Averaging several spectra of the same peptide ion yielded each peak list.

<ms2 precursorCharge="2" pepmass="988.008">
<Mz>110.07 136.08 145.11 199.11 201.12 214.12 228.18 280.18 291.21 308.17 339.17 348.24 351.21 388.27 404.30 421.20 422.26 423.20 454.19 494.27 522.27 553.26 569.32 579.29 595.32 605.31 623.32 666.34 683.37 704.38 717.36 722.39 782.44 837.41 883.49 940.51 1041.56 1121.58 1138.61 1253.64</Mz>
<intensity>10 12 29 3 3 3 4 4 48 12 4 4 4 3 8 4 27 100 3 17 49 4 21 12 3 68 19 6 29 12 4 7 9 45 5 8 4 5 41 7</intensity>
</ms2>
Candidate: [iTRAQ4plex]-YDVTVDPTGTVNFMK[iTRAQ4plex], 0.99
Formula: C83[13C]6H139N19[15N]2O27S; Calculated monoisotopic mass: 1974.0012 Da; Explained intensity: 91%; Order not fixed by the main ion series: none
Fragment matches: 136.08 [imm. Y]; 145.11 [whole tag]; 199.11 [int. PT]; 201.12 [int. VT]; 214.12 [int. VN]; 280.18 [a1]; 291.21 [y1]; 308.17 [b1]; 422.26 [y2]; 423.20 [b2]; 494.27 [a3]; 522.27 [b3]; 569.32 [y3]; 595.32 [a4]; 605.31 [b4-H2O]; 623.32 [b4]; 666.34 [y4-NH3]; 683.37 [y4]; 704.38 [b5-H2O]; 722.39 [b5]; 782.44 [y5]; 837.41 [b6]; 883.49 [y6]; 940.51 [y7]; 1041.56 [y8]; 1121.58 [y9-NH3]; 1138.61 [y9]; 1253.64 [y10]

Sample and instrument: The sample originates from Plasmodium falciparum. Fragmented by HCD.